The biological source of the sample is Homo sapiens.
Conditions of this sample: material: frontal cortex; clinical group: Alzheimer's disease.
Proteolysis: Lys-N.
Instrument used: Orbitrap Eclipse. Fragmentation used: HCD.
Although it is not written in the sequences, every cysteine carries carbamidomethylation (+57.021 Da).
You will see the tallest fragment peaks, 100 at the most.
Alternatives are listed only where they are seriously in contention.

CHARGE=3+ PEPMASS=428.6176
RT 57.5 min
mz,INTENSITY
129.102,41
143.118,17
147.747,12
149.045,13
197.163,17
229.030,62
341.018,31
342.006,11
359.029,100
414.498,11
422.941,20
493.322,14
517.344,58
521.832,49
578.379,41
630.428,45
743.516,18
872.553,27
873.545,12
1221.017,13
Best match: KIGIEIIKRTL, 99%
Cleavages seen: 7 of 10; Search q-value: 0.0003; Protein: 60 kDa heat shock protein, mitochondrial (HSPD1, P10809); Species: Homo sapiens; Measured neutral mass: 1282.831 Da
Fragment matches: {"422.941": "precursor-NH3+++", "493.322": "y8++", "517.344": "y4+", "521.832": "y9++", "578.379": "y10++", "630.428": "y5+", "743.516": "y6+", "872.553": "y7+"}